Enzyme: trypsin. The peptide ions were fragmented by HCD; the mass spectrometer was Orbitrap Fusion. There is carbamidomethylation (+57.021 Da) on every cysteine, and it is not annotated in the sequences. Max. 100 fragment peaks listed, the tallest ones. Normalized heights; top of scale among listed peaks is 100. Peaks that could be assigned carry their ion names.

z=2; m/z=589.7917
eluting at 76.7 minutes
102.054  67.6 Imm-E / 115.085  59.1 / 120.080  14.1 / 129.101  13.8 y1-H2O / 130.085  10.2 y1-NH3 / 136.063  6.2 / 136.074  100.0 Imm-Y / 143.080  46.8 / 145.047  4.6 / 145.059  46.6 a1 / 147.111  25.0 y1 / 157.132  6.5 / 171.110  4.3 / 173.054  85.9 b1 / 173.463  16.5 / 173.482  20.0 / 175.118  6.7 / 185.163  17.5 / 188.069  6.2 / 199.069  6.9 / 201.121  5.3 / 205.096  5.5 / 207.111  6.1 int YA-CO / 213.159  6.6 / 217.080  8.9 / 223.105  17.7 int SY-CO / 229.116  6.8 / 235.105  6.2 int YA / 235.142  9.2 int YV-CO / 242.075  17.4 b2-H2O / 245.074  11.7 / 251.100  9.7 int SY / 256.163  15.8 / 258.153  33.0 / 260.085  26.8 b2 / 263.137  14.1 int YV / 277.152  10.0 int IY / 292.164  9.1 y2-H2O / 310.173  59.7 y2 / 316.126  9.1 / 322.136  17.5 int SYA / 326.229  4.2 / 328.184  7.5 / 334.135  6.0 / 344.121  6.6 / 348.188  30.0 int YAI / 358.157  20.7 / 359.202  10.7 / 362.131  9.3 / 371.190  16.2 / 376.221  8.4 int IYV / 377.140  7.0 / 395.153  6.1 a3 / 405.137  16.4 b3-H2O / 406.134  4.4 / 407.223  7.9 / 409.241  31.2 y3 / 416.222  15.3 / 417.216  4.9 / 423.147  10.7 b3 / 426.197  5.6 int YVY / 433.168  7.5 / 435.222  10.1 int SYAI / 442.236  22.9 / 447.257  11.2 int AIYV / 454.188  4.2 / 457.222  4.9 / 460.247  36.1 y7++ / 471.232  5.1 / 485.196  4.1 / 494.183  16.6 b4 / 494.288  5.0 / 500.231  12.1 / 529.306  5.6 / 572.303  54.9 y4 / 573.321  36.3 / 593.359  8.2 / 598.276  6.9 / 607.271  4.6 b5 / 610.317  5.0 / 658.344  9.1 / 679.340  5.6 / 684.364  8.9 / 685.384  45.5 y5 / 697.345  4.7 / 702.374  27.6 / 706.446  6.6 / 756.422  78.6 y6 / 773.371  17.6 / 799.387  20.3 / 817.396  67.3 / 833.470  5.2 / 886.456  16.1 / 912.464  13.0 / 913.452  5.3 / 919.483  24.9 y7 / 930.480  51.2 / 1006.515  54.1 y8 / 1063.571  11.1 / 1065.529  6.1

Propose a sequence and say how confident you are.
[Carbamyl]-ESYAIYVYK (prob. 0.90)